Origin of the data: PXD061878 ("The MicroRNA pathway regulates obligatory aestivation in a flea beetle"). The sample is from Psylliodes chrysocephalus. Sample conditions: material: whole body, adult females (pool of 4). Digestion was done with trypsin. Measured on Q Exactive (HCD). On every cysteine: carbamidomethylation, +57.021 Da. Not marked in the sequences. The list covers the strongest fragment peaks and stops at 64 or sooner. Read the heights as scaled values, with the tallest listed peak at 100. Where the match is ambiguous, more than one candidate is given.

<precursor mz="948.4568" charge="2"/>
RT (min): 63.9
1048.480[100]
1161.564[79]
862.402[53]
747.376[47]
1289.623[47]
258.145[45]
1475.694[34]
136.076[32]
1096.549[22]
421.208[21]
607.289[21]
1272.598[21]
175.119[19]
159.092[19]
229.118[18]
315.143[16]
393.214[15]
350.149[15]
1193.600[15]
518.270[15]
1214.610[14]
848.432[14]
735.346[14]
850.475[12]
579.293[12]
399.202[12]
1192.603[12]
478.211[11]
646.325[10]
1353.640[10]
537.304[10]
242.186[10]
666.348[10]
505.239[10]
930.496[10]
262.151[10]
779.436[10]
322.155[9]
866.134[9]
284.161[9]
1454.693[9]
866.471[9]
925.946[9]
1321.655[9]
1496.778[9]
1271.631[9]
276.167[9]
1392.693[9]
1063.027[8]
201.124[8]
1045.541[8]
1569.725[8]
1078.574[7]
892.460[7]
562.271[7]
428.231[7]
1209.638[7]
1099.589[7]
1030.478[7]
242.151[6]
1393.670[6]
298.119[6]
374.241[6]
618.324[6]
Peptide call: SGLYWQLWDTQNQTR, probability 0.99
Formula: C85H122N24O26; Monoisotopic mass: 1894.8962 Da; Explained intensity: 66%; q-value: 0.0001; Protein's organism: Psylliodes chrysocephalus; Stretches of unproven order: S1-L3, N12-Q13
Identified fragments:
1048.480[100] "y8"
1161.564[79] "y9"
862.402[53] "y7"
747.376[47] "y6"
1289.623[47] "y10"
258.145[45] "b3"
1475.694[34] "y11"
136.076[32] "Imm-Y"
1096.549[22] "?"
421.208[21] "b4"
607.289[21] "b5"
1272.598[21] "y10-17"
175.119[19] "y1"
159.092[19] "Imm-W"
229.118[18] "?"
315.143[16] "int. WQ"
393.214[15] "a4"
350.149[15] "int. YW"
1193.600[15] "?"
518.270[15] "y4"
1214.610[14] "?"
848.432[14] "b7"
735.346[14] "b6"
850.475[12] "?"
579.293[12] "a5"
399.202[12] "?"
1192.603[12] "?"
478.211[11] "int. YWQ"
646.325[10] "y5"
1353.640[10] "?"
537.304[10] "?"
242.186[10] "?"
666.348[10] "?"
505.239[10] "?"
930.496[10] "?"
262.151[10] "?"
779.436[10] "?"
322.155[9] "int. YW-28"
866.134[9] "?"
284.161[9] "?"
1454.693[9] "?"
866.471[9] "?"
925.946[9] "?"
1321.655[9] "?"
1496.778[9] "?"
1271.631[9] "?"
276.167[9] "y2"
1392.693[9] "?"
1063.027[8] "?"
201.124[8] "?"
1045.541[8] "?"
1569.725[8] "?"
1078.574[7] "?"
892.460[7] "?"
562.271[7] "?"
428.231[7] "int. WQL"
1209.638[7] "?"
1099.589[7] "?"
1030.478[7] "y8-18"
242.151[6] "int. QL"
1393.670[6] "?"
298.119[6] "?"
374.241[6] "?"
618.324[6] "?"